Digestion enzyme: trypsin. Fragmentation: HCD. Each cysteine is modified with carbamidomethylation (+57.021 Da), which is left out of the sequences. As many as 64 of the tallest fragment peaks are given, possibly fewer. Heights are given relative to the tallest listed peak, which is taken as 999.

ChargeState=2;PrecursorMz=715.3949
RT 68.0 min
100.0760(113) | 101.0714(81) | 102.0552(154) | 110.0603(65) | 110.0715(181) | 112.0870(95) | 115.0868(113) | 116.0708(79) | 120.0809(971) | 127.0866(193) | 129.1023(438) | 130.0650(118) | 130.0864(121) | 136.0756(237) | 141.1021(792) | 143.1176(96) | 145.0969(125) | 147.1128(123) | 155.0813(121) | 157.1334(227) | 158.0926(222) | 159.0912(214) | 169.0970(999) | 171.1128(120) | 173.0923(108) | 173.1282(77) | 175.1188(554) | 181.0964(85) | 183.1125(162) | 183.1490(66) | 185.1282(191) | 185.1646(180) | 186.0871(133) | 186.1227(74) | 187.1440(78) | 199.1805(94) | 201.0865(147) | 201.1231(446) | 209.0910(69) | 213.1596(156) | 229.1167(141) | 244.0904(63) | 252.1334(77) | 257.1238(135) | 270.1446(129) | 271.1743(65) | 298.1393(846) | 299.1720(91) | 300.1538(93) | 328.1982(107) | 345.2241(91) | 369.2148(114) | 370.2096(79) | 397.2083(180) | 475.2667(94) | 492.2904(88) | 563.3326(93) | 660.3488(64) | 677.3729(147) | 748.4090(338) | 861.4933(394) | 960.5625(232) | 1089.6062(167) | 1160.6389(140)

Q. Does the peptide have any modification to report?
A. None to report.

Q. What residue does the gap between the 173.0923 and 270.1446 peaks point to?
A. A residue mass of 97.0528, that of proline (P), matches the observed gap of 97.0523.

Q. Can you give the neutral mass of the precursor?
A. The calculation (m/z − 1.00728) × 2 returns 1428.775 Da.

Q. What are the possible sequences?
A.
1. ATPAEVLANAFGLR	99%

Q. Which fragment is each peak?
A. 175.1188: y1 | 345.2241: y3 | 492.2904: y4 | 563.3326: y5 | 677.3729: y6 | 748.4090: y7 | 861.4933: y8 | 960.5625: y9 | 1089.6062: y10 | 1160.6389: y11 | 173.0923: b2 | 270.1446: b3 | 158.0926: y1-NH3 | 271.1743: y2-NH3 | 328.1982: y3-NH3 | 475.2667: y4-NH3 | 660.3488: y6-NH3 | 155.0813: b2-H2O | 252.1334: b3-H2O | 145.0969: a2 | 257.1238: ANA internal | 298.1393: PAE internal | 299.1720: LAN internal | 300.1538: AEV internal | 370.2096: LANA internal | 397.2083: PAEV internal | 102.0552: imm E | 112.0870: imm R-NH3 | 120.0809: imm F

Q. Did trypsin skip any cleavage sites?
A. None were missed.

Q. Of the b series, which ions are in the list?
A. b2 and b3.